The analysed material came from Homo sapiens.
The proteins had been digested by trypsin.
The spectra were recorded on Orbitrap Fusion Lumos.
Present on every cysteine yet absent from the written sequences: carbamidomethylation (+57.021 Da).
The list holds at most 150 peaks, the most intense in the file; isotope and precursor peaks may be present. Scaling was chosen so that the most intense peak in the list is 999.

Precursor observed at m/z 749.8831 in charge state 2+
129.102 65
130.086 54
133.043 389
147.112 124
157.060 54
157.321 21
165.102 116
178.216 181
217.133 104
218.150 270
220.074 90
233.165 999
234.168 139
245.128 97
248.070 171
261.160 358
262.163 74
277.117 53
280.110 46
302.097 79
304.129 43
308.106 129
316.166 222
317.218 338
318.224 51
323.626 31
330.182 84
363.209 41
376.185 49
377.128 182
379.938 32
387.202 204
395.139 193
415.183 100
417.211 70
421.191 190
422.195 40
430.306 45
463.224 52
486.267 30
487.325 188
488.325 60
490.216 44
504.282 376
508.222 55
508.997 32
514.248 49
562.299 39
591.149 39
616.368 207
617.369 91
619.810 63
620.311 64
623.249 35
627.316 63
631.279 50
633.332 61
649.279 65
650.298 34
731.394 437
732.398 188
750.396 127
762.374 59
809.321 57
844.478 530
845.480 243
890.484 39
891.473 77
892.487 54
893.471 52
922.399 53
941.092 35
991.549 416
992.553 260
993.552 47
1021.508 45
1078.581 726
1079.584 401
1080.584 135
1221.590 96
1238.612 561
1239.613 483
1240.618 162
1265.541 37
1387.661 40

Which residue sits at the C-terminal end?
Lysine [K].

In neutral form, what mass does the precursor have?
Using (m/z − 1.00728) × 2, the mass is 1497.752 Da.

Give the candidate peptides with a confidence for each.
LFCSFLDEGIVAK, 99%

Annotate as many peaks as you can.
y1-H2O: 129.102
y1-NH3: 130.086
immonium C(cam): 133.043
y1: 147.112
y2: 218.150
CS-CO internal: 220.074
a2: 233.165
a2 isotope: 234.168
CS internal: 248.070
b2: 261.160
b2 isotope: 262.163
FC-CO internal: 280.110
DEG internal: 302.097
FC internal: 308.106
y3: 317.218
y3 isotope: 318.224
FLD internal: 376.185
FCS-H2O internal: 377.128
FCS internal: 395.139
LDEG internal: 415.183
b3: 421.191
b3 isotope: 422.195
y4: 430.306
y5: 487.325
y5 isotope: 488.325
b4-H2O: 490.216
b4: 508.222
y6: 616.368
y6 isotope: 617.369
y11++: 619.810
y11++ isotope: 620.311
y7: 731.394
y7 isotope: 732.398
y8: 844.478
y8 isotope: 845.480
y9: 991.549
y9 isotope: 992.553
y9 2nd isotope: 993.552
y10: 1078.581
y10 isotope: 1079.584
y10 2nd isotope: 1080.584
y11-NH3: 1221.590
y11: 1238.612
y11 isotope: 1239.613
y11 2nd isotope: 1240.618